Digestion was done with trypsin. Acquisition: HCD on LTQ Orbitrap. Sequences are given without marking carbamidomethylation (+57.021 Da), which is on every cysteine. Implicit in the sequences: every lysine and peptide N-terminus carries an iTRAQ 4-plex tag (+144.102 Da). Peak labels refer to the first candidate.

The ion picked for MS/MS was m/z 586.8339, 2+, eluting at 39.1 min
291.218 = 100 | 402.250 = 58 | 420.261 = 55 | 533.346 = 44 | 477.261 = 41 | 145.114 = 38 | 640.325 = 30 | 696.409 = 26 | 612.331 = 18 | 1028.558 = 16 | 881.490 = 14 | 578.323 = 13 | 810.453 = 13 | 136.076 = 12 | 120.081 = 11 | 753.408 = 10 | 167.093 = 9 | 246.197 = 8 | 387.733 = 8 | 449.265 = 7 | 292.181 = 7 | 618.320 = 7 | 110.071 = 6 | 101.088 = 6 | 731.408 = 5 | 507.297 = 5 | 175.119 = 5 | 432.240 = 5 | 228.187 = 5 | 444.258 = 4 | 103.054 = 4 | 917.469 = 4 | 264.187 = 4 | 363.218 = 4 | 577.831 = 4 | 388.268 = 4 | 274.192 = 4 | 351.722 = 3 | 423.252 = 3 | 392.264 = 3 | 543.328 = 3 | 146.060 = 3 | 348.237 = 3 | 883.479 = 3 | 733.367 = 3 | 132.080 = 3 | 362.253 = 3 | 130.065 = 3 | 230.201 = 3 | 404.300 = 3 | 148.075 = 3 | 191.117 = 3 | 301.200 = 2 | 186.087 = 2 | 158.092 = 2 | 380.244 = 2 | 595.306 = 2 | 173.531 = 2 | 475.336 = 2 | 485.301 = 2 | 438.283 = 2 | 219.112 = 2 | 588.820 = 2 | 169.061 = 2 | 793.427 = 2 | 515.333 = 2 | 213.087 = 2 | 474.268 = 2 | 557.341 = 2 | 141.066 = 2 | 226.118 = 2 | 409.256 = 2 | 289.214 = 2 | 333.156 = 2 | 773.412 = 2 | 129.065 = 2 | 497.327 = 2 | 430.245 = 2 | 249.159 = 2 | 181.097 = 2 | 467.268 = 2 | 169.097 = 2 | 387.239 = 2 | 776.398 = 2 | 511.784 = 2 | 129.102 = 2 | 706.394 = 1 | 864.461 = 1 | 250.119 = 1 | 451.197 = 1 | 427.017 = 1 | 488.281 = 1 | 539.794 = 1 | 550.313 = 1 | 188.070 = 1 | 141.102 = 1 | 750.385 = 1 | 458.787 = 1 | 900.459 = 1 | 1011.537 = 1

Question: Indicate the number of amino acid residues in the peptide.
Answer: Residue count: 7.

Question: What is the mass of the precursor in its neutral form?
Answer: 1171.653 Da [(m/z − 1.00728) × 2].

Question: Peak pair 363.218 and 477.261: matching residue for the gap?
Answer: With a residue mass of 114.043, asparagine (N) matches the gap of 114.043.

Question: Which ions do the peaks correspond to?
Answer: 120.081 immonium F; 136.076 immonium Y; 158.092 int AN-CO; 186.087 int AN; 264.187 a1; 274.192 y1-NH3; 291.218 y1; 292.181 b1; 363.218 b2; 402.250 y2-H2O; 420.261 y2; 432.240 y6-H2O 2+; 449.265 a3; 477.261 b3; 515.333 y3-H2O; 533.346 y3; 577.831 precursor-H2O 2+; 578.323 precursor-NH3 2+; 612.331 a4; 640.325 b4; 696.409 y4; 753.408 b5; 793.427 y5-NH3; 810.453 y5; 864.461 y6-NH3; 881.490 y6

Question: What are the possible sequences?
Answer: FANYIEK
Estimated probability: 99%
Other contenders: none close

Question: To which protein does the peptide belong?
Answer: Desmin (DES, P17661), residues 119 to 125.